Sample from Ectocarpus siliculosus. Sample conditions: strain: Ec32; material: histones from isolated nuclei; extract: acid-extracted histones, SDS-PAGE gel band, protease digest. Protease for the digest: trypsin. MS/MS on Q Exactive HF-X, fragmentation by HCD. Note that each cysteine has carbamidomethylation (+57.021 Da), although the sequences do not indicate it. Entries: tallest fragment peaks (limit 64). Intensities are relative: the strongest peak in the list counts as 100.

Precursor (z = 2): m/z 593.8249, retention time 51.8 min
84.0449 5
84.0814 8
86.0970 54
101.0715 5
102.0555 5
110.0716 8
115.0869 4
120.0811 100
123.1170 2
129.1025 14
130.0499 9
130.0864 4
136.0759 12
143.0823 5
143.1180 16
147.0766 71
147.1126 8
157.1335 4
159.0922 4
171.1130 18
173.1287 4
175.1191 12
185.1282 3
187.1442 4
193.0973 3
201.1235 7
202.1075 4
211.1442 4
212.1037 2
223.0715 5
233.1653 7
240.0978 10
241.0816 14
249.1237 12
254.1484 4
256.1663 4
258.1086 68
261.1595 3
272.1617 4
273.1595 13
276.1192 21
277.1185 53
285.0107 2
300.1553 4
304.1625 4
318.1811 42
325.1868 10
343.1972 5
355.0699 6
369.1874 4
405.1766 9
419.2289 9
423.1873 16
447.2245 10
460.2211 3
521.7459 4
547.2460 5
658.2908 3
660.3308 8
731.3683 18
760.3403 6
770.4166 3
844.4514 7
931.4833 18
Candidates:
#1 AAISIALNEER (prob. 99%)
Precursor error: -0.1 ppm
Explained intensity: 20%
Bonds covered: 8 of 10
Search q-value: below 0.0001
Taxon: Ectocarpus siliculosus
Order not fixed by the main ion series: N8-E9
Peaks accounted for: 86.0970 [immonium L/I], 731.3683 [y6], 931.4833 [y8], 175.1191 [y1], 325.1868 [b4-H2O], 660.3308 [y5], 844.4514 [y7], 143.0823 [b2], 102.0555 [immonium E], 84.0449 [immonium E-H2O], 547.2460 [y4], 343.1972 [b4], 256.1663 [b3], 115.0869 [a2], 304.1625 [y2]